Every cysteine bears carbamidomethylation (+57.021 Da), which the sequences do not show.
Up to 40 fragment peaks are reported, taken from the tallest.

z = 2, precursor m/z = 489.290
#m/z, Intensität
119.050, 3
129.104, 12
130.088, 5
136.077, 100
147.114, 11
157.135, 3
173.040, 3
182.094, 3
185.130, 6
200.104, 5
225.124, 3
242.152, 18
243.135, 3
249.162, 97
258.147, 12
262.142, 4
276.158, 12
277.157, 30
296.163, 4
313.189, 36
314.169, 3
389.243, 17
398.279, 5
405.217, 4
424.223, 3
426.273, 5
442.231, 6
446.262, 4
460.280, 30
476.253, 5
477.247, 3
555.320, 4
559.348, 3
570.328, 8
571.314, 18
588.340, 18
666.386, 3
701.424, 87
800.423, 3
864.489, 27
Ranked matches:
1. LYLQALEK (near certain)
Chemical formula: C46H76N10O13
Theoretical neutral mass: 976.5593 Da
Share of listed intensity explained: 92%
Backbone bonds with an ion: 7 of 7
Source protein: DNA fragmentation factor subunit alpha (DFFA, O00273)
Residues: 194-201
Peaks accounted for: y1 (147.114) | y2 (276.158) | y3 (389.243) | y4 (460.280) | y5 (588.340) | y6 (701.424) | y7 (864.489) | b2 (277.157) | y1-H2O (129.104) | y1-NH3 (130.088) | y2-H2O (258.147) | y5-H2O (570.328) | y5-NH3 (571.314) | a2 (249.162) | AL-CO internal (157.135) | AL internal (185.130) | QA internal (200.104) | LE-H2O internal (225.124) | LQ internal (242.152) | LE internal (243.135) | LQA internal (313.189) | YLQ internal (405.217) | LQAL internal (426.273) | QALE internal (442.231) | YLQA internal (476.253) | immonium Y (136.077)

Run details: Organism of origin: Homo sapiens. Spectra were acquired by HCD fragmentation.